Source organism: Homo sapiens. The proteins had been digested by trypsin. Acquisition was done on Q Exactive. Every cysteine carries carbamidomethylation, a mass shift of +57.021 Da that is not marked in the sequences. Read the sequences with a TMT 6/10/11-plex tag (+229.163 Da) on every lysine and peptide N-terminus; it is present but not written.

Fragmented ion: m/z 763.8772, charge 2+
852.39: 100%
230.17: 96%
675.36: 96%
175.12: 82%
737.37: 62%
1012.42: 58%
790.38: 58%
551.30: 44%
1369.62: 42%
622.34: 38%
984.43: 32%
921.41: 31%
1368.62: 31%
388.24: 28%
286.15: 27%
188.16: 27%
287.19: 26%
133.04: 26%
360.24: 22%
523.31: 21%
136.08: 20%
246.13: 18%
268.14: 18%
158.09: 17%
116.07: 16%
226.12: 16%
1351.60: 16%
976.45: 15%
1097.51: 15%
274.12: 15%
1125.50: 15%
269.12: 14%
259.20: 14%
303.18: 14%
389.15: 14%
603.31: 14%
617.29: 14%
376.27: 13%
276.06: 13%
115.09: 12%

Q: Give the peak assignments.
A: [(175.12, "y1 +R"), (303.18, "y2 +Q"), (675.36, "y5 +CLV"), (790.38, "y6 +D"), (976.45, "y8 +AD"), (287.19, "b1 +G"), (388.24, "b2 +T"), (551.30, "b3 +Y"), (622.34, "b4 +A"), (737.37, "b5 +D"), (852.39, "b6 +D"), (1012.42, "b7 +C"), (1125.50, "b8 +L"), (158.09, "y1-NH3"), (286.15, "y2-NH3"), (259.20, "a1"), (360.24, "a2"), (523.31, "a3"), (984.43, "a7"), (1097.51, "a8"), (246.13, "internal CL-CO"), (274.12, "internal CL"), (276.06, "internal DC"), (389.15, "internal DCL"), (133.04, "imm. C(cam)"), (136.08, "imm. Y"), (230.17, "cleaved tag")]

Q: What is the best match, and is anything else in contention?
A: GTYADDCLVQR 0.99

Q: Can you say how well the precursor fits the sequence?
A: Taking 763.8772 as the calculated m/z, the error equals 0.0 ppm.